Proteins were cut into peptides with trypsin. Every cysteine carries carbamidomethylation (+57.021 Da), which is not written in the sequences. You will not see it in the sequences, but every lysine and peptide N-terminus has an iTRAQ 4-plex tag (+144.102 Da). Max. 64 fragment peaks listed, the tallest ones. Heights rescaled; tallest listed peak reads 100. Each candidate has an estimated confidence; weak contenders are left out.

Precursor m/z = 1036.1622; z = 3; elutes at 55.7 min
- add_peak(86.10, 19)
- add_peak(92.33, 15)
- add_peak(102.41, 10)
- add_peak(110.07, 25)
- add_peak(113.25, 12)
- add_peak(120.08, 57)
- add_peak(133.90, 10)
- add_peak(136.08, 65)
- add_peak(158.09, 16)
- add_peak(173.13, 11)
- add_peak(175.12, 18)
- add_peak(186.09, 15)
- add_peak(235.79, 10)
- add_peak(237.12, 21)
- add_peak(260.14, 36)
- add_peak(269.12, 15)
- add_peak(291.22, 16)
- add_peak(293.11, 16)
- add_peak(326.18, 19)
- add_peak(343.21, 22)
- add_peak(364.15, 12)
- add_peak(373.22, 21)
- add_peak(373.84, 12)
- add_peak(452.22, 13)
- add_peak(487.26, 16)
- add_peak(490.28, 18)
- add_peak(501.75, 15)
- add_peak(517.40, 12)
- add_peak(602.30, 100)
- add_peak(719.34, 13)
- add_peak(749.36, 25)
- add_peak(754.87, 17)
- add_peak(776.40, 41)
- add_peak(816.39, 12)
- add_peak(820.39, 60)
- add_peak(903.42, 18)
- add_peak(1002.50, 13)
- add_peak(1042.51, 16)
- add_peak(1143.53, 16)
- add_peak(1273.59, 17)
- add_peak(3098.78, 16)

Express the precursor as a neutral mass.
From (m/z − 1.00728) × 3 we get 3105.465 Da.

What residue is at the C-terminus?
The residue is arginine (R).

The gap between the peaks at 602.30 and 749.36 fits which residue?
Here the gap is 147.06, a match for phenylalanine (F) with its residue mass of 147.07.

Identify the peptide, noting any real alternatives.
{"DLNDFATVNATYEAFFTEHNATFPAR": "99%"}

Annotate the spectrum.
86.10: immonium L/I, 110.07: immonium H, 120.08: immonium F, 136.08: immonium Y, 158.09: y1-NH3, 175.12: y1, 186.09: NA internal, 260.14: b1, 293.11: YE internal, 326.18: y3-NH3, 343.21: y3, 364.15: YEA internal, 373.22: b2, 487.26: b3, 490.28: y4, 602.30: b4, 719.34: y12²⁺, 749.36: b5, 754.87: y13²⁺, 776.40: y7, 820.39: b6, 903.42: b7-H2O, 1002.50: b8-H2O, 1042.51: y9, 1273.59: y11-NH3

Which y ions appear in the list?
y1, y3, y4, y7, y9, y12 and y13.

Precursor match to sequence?
Against the calculated m/z of 1036.1603, the error is +1.9 ppm.